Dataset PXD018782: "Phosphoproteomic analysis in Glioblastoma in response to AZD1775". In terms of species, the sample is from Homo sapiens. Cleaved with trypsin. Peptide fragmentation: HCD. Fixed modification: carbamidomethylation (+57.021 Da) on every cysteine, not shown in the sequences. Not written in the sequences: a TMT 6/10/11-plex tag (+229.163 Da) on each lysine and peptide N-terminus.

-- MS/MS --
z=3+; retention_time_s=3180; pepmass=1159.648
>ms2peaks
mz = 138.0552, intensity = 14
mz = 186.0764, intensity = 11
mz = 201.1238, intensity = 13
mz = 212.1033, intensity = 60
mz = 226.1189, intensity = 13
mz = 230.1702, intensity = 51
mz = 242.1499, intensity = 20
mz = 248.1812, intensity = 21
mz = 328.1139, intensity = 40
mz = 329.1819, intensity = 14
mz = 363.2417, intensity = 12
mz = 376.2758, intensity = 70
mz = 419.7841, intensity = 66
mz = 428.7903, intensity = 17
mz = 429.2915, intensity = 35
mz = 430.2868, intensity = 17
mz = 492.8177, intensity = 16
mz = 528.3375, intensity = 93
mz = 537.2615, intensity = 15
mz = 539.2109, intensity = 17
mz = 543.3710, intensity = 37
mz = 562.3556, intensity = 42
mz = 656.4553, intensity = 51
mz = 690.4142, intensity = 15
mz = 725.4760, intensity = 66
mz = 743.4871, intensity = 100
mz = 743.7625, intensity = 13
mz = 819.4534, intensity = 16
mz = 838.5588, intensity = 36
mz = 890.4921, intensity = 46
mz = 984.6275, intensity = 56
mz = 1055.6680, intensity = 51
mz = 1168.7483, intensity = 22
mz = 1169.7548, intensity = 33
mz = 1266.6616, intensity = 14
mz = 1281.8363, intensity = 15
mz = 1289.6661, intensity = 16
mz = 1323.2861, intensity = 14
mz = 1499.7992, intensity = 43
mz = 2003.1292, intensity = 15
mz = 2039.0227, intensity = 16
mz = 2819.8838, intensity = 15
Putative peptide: TVLLSIQALLSAPNPDDPLANDVAEQWK [0.99]
Modified residues: only the fixed ones
Chemical formula: C151[13C]8H256N36[15N]2O48
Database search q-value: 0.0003
Organism: Homo sapiens
Residues whose order the peaks leave open: T1-V2, I6-Q7, S11-D17, P18-L19, A20-V23
Annotation:
b5: 743.4871
y1: 376.2758
b5-H2O: 725.4760
internal PN: 212.1033
b7: 984.6275
intact tag: 230.1702
b8: 1055.6680
b4: 656.4553
y5: 890.4921
y11: 1499.7992
y2: 562.3556
internal PDD: 328.1139
b3: 543.3710
b6-H2O: 838.5588
b9: 1168.7483
internal IQ: 242.1499
b2: 430.2868
internal PNPDD: 539.2109
y9: 1289.6661
y4: 819.4534
y3: 690.4142
b10: 1281.8363
internal SIQ: 329.1819
internal LS: 201.1238